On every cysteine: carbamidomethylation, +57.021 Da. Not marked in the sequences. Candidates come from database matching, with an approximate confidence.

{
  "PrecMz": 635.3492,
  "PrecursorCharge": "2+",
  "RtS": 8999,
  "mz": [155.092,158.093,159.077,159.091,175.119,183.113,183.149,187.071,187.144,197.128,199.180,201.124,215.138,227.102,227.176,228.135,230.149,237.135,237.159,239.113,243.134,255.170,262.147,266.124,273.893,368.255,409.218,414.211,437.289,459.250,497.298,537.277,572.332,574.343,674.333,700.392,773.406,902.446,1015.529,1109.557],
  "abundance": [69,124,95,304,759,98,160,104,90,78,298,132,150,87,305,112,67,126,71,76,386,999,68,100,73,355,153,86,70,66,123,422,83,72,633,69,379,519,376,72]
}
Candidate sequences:
1) [Formyl]-LILEVHQFSR (90%)
Modified residues: formylation on the N-terminus
Precursor error: -3.0 ppm
Intensity explained: 72%
Bonds covered: 8 of 9
Species: Mus musculus
Assigned peaks: y1 at 175.119 | y2 at 262.147 | y3 at 409.218 | y4 at 537.277 | y5 at 674.333 | y6 at 773.406 | y7 at 902.446 | y8 at 1015.529 | b2 at 255.170 | b3 at 368.255 | b4 at 497.298 | y1-NH3 at 158.093 | b2-H2O at 237.159 | a2 at 227.176 | internal LE-CO at 215.138 | internal VH at 237.135 | internal LE at 243.134 | internal HQ at 266.124

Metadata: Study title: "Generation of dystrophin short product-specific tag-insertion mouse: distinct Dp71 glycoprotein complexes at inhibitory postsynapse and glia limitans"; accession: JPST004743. The sample under study is from Mus musculus. The study built a mouse with a hemagglutinin (HA) tag inserted specifically into the short dystrophin product Dp71, to follow native Dp71 expression in the brain. Anti-HA pull-downs were used to find Dp71 binding partners in synaptic and glial complexes. The one run deposited comes from the tag-insertion (transgenic) mouse. Proteins were proteolysed with trypsin. Acquired on Q Exactive with HCD.